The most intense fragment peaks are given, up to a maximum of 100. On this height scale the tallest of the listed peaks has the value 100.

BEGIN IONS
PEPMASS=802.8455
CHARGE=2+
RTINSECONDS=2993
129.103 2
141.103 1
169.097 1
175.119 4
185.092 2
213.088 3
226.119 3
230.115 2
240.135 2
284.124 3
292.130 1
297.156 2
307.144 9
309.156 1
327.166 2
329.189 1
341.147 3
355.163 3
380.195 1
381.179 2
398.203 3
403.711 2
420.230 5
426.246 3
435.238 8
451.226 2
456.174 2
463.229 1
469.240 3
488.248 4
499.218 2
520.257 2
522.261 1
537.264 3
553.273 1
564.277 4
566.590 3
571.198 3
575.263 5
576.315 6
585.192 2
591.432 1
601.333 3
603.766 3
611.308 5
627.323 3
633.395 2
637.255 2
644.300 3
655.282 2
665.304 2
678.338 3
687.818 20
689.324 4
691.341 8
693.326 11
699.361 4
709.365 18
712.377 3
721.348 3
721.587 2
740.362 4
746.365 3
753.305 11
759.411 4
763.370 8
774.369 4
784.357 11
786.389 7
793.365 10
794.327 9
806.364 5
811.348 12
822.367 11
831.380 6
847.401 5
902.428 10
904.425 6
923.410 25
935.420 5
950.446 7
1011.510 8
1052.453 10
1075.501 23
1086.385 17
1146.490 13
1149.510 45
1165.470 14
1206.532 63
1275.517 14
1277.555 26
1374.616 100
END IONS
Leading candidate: VPDQDDEDDGVIC(cam)K
Chance of being right: 0.90
PTMs: carbamidomethylation on C13
Precursor mass error: +5.8 ppm
Matched intensity: 15%
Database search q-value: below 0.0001
Observed mass: 1603.676 Da
Assignments: b10 (1086.385); y11-H2O (1275.517); y10 (1165.470); y13++ (753.305); y2 (307.144); precursor-NH3++ (794.327); y6 (691.341); y5 (576.315); y7 (806.364); y8 (935.420); y3 (420.230); y1-H2O (129.103)
Probable second peptide in the scan: EAQEDEADDIPTDR, 2+, precursor 802.34. Ions: y1 (175.119); y4 (488.248); y5 (601.333); y7 (831.380); y10 (1146.490)

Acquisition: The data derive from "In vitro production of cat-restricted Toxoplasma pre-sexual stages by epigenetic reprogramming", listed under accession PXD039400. The study covers Homo sapiens and Toxoplasma gondii RH. Recorded for this sample: strain: RH AP2XII-1 mAID / AP2XI-2 mAID; material: infected human foreskin fibroblast cells; genotype: AP2XII-1 and AP2XI-2 conditional double knockdown (auxin-inducible degron); treatment: indole-3-acetic acid (AP2 depletion); time: 48 h; medium: DMEM with 10% fetal bovine serum. Proteolytic enzyme: trypsin. Source instrument: Q Exactive HF.